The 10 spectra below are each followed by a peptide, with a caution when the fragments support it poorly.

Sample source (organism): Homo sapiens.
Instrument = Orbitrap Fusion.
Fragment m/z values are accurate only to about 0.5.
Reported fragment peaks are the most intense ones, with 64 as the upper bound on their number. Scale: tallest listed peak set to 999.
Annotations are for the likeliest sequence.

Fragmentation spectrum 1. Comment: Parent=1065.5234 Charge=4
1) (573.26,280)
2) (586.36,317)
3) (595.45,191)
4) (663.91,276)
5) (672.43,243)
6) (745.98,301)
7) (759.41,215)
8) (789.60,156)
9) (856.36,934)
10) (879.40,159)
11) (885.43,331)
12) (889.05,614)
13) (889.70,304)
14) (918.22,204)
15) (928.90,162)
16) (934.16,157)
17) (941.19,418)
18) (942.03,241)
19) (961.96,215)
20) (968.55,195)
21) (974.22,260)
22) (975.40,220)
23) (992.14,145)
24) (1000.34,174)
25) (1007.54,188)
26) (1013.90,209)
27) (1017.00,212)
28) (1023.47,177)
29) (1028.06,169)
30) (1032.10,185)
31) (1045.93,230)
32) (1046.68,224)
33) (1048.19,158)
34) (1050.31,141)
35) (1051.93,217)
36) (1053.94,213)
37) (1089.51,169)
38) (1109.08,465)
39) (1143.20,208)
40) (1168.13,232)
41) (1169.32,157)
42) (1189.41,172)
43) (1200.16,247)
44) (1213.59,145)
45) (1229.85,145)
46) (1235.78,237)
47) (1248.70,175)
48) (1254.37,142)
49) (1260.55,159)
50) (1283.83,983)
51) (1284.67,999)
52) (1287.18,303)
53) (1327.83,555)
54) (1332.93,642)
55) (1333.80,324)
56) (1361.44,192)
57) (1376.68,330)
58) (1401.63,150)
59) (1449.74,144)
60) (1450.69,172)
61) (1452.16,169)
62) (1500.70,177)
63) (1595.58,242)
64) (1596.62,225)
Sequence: unidentified

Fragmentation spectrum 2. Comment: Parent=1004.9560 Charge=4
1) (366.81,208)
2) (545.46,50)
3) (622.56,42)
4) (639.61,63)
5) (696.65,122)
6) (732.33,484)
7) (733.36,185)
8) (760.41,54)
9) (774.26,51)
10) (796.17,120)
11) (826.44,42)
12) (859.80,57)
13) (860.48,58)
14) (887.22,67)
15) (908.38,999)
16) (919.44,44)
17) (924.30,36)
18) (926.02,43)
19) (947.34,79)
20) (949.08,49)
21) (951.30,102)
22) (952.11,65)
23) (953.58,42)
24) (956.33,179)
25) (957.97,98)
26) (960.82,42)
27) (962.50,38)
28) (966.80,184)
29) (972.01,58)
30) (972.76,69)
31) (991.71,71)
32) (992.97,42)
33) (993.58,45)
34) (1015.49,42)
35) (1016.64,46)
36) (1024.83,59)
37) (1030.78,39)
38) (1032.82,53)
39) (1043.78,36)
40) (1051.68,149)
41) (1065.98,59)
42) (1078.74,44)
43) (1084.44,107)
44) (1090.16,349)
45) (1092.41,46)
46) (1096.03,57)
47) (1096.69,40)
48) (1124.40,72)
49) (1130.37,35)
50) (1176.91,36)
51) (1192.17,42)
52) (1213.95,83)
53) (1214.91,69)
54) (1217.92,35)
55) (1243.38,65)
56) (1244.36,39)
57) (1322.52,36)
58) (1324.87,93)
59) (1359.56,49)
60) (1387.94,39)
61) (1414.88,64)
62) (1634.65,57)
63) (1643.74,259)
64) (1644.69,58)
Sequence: unknown

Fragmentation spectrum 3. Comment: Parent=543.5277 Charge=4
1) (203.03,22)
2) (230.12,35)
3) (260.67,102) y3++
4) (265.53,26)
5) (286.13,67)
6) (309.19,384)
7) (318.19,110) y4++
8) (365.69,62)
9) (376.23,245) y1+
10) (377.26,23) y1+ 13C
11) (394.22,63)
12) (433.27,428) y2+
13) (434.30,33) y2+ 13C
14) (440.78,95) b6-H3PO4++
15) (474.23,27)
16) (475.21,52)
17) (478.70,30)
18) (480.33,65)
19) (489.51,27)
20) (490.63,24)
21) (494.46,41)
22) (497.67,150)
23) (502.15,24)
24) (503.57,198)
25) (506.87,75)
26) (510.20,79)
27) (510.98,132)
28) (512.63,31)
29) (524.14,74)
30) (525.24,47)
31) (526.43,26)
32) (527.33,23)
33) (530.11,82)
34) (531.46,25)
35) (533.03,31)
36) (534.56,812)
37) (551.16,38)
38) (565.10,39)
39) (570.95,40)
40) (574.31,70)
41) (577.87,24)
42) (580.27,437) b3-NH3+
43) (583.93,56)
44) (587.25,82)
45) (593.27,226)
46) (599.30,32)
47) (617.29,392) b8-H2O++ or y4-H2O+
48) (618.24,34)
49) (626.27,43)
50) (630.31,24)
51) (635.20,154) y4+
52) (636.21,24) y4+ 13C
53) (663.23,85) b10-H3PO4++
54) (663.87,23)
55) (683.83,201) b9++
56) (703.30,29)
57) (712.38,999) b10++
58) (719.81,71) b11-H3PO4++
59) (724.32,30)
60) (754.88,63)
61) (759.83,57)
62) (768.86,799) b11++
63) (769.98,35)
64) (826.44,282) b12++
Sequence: (+229.16)-NRPTS(+79.97)ISWDGLDSGK(+229.16), probability 70% / (+229.16)-NRPTSIS(+79.97)WDGLDSGK(+229.16), probability 15% / (+229.16)-NRPT(+79.97)SISWDGLDSGK(+229.16), probability 10%
From protein: Phosphatidylethanolamine-binding protein 1 (PEBP1, P30086)
Species: Homo sapiens

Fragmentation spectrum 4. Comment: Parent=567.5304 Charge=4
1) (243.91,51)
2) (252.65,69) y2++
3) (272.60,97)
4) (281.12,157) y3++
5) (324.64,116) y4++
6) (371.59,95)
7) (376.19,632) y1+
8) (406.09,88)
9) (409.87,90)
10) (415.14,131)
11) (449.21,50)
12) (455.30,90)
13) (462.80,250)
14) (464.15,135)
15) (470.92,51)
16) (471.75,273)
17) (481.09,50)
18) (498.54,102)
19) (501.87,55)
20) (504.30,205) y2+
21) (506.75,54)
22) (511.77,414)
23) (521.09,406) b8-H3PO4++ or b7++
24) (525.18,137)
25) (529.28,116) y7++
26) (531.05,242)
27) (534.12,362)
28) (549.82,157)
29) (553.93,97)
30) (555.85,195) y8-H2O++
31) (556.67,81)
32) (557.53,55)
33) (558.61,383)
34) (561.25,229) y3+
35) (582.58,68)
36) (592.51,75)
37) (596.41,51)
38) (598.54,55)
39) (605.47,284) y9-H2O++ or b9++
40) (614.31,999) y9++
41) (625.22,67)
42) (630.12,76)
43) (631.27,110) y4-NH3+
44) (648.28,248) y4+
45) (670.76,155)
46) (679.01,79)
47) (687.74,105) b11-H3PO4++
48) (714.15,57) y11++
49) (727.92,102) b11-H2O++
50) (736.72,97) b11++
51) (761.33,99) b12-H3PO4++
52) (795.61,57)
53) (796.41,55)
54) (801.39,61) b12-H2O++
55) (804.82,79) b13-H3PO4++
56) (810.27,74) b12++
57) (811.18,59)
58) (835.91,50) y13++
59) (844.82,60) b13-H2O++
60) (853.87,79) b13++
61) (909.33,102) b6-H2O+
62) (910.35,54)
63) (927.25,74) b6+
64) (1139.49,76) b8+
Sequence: (+229.16)-SIS(+79.97)ENSLVAM(+15.99)DFSGQK(+229.16), probability 70% / (+229.16)-S(+79.97)ISENSLVAM(+15.99)DFSGQK(+229.16), probability 25%
From protein: Growth factor receptor-bound protein 14 (GRB14, Q14449)
Species: Homo sapiens

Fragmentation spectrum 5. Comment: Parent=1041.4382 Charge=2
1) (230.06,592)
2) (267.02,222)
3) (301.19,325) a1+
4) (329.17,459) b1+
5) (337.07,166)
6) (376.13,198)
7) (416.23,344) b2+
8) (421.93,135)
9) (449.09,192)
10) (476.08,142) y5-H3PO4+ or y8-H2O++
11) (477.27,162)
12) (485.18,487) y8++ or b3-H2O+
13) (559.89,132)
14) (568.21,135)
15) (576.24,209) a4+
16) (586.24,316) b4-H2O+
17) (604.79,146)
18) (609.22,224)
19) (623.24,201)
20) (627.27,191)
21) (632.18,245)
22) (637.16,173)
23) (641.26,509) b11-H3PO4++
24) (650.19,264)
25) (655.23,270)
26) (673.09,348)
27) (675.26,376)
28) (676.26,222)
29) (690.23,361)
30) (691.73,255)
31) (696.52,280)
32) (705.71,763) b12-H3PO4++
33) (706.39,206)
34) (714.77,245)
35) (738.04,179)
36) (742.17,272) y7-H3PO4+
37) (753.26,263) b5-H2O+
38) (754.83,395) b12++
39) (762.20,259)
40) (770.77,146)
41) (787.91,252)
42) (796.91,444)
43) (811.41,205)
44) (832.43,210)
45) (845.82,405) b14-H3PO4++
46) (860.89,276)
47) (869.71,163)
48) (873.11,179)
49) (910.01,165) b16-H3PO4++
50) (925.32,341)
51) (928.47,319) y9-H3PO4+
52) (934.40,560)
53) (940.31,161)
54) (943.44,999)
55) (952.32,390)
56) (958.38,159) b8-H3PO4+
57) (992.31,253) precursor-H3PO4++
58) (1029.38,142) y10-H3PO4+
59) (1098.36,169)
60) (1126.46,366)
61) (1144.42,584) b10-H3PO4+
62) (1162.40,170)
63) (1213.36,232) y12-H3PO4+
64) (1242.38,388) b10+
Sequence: (+229.16)-VSSTS(+79.97)PSTGEHELS(+79.97)AGF, probability 80% / (+229.16)-VSS(+79.97)TSPSTGEHELS(+79.97)AGF, probability 10%
From protein: C-C chemokine receptor type 1 (CCR1, P32246)
Species: Homo sapiens

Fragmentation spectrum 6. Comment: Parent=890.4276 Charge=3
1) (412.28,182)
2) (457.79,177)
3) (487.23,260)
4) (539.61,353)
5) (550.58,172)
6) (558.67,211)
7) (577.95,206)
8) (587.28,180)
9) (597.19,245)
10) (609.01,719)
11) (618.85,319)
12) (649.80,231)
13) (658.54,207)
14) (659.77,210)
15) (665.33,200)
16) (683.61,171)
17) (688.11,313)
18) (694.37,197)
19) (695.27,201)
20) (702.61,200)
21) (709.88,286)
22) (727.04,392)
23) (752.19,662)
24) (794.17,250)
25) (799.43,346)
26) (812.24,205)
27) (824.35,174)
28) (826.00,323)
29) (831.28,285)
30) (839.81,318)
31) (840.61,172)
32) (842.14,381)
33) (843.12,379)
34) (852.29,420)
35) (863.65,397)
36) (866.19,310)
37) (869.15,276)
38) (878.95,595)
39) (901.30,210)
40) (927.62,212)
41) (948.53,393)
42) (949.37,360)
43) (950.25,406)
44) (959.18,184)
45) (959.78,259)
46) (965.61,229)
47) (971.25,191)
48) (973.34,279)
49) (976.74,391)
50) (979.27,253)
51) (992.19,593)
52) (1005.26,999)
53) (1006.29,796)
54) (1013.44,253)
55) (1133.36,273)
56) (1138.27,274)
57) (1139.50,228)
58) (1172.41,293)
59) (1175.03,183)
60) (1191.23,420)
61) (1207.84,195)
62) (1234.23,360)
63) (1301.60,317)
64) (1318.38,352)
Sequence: unassigned

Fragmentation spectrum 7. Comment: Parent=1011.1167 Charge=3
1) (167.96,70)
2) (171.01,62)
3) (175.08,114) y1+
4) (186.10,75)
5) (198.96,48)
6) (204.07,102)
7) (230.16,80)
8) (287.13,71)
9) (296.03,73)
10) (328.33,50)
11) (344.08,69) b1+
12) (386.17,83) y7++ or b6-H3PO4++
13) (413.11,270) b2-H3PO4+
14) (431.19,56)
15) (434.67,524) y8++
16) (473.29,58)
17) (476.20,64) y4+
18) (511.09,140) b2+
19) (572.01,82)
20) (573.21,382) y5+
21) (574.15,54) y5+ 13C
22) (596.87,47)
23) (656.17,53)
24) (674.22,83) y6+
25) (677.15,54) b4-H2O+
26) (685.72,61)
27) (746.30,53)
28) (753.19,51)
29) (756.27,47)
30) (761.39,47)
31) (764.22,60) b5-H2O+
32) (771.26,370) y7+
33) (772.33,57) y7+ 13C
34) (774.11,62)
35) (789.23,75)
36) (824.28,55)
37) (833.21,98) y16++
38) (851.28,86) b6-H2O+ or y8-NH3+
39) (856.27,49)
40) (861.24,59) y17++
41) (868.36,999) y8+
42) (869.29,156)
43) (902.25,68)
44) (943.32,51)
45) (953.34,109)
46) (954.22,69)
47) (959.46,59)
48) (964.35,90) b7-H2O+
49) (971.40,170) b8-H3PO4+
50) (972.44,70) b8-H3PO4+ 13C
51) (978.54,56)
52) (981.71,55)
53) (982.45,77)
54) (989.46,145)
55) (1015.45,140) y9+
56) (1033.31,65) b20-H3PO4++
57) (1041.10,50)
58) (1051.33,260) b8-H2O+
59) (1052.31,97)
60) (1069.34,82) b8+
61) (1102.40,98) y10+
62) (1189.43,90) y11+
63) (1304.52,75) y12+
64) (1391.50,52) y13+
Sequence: (+229.16)-NS(+79.97)PSSSLSPGSGGTDSDSSFPPTPTAER, probability 90% / (+229.16)-NSPS(+79.97)SSLSPGSGGTDSDSSFPPTPTAER, probability 5%
Monoisotopic mass: 3030.3294 Da
Error: -0.4 ppm
Backbone bonds with an ion: 16 of 27
From protein: Calmin (CLMN, Q96JQ2)
Species: Homo sapiens

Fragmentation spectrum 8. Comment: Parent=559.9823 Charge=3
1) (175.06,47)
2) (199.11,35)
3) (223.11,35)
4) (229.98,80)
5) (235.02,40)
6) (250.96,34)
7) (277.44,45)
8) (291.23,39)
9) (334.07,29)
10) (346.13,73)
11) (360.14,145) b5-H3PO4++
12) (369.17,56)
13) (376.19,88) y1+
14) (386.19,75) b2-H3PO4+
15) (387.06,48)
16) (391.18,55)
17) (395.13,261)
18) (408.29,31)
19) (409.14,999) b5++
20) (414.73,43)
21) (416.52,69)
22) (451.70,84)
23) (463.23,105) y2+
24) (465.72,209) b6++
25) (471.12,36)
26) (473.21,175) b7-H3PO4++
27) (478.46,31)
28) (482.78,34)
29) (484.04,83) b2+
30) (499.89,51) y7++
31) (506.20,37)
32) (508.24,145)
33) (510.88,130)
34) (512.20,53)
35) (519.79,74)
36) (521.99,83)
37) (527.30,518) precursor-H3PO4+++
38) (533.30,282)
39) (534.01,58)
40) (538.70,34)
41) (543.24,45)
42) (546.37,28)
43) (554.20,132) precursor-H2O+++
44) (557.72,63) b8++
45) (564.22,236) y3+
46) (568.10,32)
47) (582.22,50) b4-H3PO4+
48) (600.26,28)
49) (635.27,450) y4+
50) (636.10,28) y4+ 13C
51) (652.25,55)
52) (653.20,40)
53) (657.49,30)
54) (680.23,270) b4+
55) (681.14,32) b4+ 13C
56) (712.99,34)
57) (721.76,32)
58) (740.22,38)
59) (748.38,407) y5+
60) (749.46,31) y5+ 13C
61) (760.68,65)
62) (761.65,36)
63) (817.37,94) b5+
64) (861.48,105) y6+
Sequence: (+229.16)-SS(+79.97)PVHIIATSK(+229.16), probability 75% / (+229.16)-S(+79.97)SPVHIIATSK(+229.16), probability 25%
From protein: HMG box-containing protein 1 (HBP1, O60381)
Species: Homo sapiens

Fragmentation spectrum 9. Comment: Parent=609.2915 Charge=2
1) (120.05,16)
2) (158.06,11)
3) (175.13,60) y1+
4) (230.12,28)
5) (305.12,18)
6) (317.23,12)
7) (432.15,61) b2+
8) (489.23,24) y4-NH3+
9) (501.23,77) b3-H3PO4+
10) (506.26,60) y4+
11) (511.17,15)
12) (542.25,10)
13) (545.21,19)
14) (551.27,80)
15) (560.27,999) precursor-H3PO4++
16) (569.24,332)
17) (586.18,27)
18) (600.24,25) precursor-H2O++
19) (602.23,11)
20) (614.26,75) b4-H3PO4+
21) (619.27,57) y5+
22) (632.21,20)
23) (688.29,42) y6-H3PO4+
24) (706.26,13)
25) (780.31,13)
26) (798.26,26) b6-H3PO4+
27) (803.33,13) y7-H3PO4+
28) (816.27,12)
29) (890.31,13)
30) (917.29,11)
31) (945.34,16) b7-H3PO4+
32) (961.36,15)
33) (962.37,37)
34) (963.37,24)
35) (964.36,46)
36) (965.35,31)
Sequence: (+229.16)-SDS(+79.97)LPSFR, probability 80% / (+229.16)-SDSLPS(+79.97)FR, probability 20%
From protein: Microtubule-associated serine/threonine-protein kinase 4 (MAST4, O15021)
Species: Homo sapiens

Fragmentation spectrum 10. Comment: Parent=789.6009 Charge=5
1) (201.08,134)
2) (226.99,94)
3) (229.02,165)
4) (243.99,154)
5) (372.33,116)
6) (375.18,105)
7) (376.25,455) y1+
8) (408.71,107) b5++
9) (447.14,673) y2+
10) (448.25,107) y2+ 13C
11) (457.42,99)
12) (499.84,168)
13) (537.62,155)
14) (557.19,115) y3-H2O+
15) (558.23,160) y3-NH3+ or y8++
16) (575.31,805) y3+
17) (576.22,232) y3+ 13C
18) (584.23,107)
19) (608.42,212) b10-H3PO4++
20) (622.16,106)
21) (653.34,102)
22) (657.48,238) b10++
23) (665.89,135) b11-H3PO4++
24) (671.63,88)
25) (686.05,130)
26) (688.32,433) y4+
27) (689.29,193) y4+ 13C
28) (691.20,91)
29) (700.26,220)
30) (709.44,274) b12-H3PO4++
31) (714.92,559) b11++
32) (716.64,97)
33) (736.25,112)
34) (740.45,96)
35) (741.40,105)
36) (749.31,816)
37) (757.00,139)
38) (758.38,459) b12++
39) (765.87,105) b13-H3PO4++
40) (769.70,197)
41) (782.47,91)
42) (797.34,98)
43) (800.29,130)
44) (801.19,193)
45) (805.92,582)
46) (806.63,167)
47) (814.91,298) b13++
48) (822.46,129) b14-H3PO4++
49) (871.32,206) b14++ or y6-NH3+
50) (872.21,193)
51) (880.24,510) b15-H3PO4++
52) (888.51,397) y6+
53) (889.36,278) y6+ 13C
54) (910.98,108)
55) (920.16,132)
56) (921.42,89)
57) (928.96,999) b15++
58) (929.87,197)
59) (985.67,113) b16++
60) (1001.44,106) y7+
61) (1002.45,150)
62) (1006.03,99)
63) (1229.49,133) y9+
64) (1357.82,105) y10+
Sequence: (+229.16)-DRLSDS(+79.97)TTGADSLLDISSEADQQDLLSLLQAK(+229.16), probability 35% / (+229.16)-DRLSDSTT(+79.97)GADSLLDISSEADQQDLLSLLQAK(+229.16), probability 25% / (+229.16)-DRLSDST(+79.97)TGADSLLDISSEADQQDLLSLLQAK(+229.16), probability 20% / (+229.16)-DRLS(+79.97)DSTTGADSLLDISSEADQQDLLSLLQAK(+229.16), probability 15%
From protein: Ankycorbin (RAI14, Q9P0K7)
Species: Homo sapiens